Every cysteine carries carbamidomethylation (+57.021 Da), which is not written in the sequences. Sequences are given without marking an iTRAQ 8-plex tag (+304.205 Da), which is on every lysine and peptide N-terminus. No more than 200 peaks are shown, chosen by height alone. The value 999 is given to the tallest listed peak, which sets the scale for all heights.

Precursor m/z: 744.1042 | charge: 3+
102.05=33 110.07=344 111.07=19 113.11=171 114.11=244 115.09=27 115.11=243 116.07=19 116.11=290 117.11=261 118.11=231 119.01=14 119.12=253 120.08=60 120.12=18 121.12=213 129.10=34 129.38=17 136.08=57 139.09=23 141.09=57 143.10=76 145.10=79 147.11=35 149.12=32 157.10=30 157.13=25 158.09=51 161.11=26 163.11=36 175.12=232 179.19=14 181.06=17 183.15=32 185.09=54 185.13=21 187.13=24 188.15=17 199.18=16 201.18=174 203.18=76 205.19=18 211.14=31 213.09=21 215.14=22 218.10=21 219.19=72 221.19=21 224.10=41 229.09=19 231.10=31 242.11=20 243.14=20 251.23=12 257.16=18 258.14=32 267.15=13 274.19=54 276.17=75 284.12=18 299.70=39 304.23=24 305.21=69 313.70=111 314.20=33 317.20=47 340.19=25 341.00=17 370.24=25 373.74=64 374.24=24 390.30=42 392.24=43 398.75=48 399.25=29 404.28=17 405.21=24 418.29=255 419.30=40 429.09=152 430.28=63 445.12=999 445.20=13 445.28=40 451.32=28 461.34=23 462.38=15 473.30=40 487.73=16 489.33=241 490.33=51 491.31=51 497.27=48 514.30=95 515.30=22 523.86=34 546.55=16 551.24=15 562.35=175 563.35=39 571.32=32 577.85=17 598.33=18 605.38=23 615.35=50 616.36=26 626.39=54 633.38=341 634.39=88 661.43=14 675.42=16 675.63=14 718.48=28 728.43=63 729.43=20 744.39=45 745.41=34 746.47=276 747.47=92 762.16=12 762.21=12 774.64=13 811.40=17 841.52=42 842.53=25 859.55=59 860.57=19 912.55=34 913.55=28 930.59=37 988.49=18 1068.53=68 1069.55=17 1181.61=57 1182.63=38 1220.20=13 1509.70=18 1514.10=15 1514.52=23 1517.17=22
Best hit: SVAALLAGTTEAILTPLER - 0.99
Theoretical neutral mass: 2229.2887 Da
Error: +0.9 ppm
Neutral mass: 2229.291 Da
Stretches of unproven order: G8-E11, P16-E18
Peak annotations:
102.05,imm E
113.11,reporter ion
114.11,reporter ion
115.11,reporter ion
116.11,reporter ion
117.11,reporter ion
118.11,reporter ion
119.12,reporter ion
120.12,reporter ion
121.12,reporter ion
158.09,y1-NH3
175.12,y1
305.21,tag ion
340.19,int PLE
392.24,b1
399.25,int AILT
473.30,b2-H2O
491.31,b2
497.27,y4-NH3
514.30,y4
515.30,y4+i
562.35,b3
563.35,b3+i
605.38,a4
615.35,y5
616.36,y5+i
633.38,b4
634.39,b4+i
718.48,a5
728.43,y6
729.43,y6+i
746.47,b5
747.47,b5+i
841.52,y7
842.53,y7+i
859.55,b6
912.55,y8
913.55,y8+i
930.59,b7

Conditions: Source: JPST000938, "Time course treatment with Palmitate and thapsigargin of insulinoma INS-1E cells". Sample: Rattus rattus. Sample details: material: INS-1E insulinoma cells; strain: INS-1E. The protease used was trypsin. The mass spectrometer used was LTQ Orbitrap Velos, with HCD as the fragmentation method.